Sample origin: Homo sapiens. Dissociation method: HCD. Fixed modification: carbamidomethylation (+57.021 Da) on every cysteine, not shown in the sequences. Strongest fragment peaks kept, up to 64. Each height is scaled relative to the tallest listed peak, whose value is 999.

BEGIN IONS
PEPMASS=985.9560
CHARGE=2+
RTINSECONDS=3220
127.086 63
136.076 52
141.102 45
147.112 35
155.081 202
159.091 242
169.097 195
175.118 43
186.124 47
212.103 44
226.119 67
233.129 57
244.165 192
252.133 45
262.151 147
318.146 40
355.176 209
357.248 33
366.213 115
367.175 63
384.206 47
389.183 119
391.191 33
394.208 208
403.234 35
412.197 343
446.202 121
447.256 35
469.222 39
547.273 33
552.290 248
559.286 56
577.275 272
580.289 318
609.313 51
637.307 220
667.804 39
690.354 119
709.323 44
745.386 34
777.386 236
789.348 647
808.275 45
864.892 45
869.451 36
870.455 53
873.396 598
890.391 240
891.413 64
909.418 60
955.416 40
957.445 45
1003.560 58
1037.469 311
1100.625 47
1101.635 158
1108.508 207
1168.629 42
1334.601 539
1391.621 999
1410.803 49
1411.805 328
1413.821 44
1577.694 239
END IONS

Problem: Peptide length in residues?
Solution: The peptide has 18 residues.

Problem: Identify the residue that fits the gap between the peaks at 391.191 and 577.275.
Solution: Here the gap is 186.084, a match for tryptophan (W) with its residue mass of 186.079.

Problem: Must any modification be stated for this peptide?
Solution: None.

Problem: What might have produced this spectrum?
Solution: GPAPAWGPEAFTPDWESR
How sure: 0.99

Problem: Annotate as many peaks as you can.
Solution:
175.12 y1
262.15 y2
391.19 y3
577.28 y4
789.35 y6
890.39 y7
1037.47 y8
1108.51 y9
1334.60 y11
667.80 y11²⁺
1391.62 y12
1577.69 y13
873.40 y15²⁺
957.45 y17²⁺
155.08 b2
226.12 b3
394.21 b5
580.29 b6
637.31 b7
864.89 y15-NH3²⁺
127.09 a2
366.21 a5
552.29 a6
609.31 a7
141.10 PA-CO internal
169.10 PA internal
355.18 PAW internal
412.20 PAWG internal
159.09 imm(W)

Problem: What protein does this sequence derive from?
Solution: Proteasome subunit beta type-6 (PSMB6, P28072), residues 12 to 29.

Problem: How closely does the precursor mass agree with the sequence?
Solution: The calculated m/z equals 985.9552; accordingly, the error equals +0.8 ppm.

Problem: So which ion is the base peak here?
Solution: m/z 1391.621 is labelled y12, which refers to the last 12 residues (GPEAFTPDWESR), charge 1+.

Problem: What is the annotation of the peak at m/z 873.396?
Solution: m/z 873.396 is y15²⁺: the last 15 residues (PAWGPEAFTPDWESR), charge 2+.